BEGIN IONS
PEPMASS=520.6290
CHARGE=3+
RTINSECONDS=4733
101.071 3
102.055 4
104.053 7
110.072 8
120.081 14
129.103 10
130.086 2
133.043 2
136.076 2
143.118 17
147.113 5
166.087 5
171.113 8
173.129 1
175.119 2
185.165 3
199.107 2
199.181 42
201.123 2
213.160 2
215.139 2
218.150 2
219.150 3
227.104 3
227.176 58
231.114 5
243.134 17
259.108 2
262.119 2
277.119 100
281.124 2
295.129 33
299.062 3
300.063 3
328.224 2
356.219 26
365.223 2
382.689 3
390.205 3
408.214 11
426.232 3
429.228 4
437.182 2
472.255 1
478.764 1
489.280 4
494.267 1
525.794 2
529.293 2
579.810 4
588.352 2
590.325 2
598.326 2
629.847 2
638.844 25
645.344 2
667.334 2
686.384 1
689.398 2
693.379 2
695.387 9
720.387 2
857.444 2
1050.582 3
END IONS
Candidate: GILPETDKLVEFAK
How sure: 99%
Formula: C72H118N16O22; Theoretical neutral mass: 1558.8607 Da; Mass error: +2.9 ppm; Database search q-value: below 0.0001; Measured neutral mass: 1558.865 Da
Peak annotations:
immonium E 102.055
immonium F 120.081
y1-H2O 129.103
y1-NH3 130.086
a2 143.118
y1 147.113
b2 171.113
y2-NH3 201.123
y2 218.150
y3 365.223
y11+++ 426.232
y4 494.267
y9++ 525.794
y10++ 590.325
b11++ 598.326
y11-H2O++ 629.847
y11++ 638.844
y12-H2O++ 686.384
y6-NH3 689.398
y12++ 695.387
y9 1050.582

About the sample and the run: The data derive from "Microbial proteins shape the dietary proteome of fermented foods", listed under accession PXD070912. Sample details: material: tempeh; extract: SDS lysate, S-Trap tryptic peptides. Proteins were proteolysed with trypsin. Acquisition details: instrument Orbitrap Exploris 480, fragmentation HCD.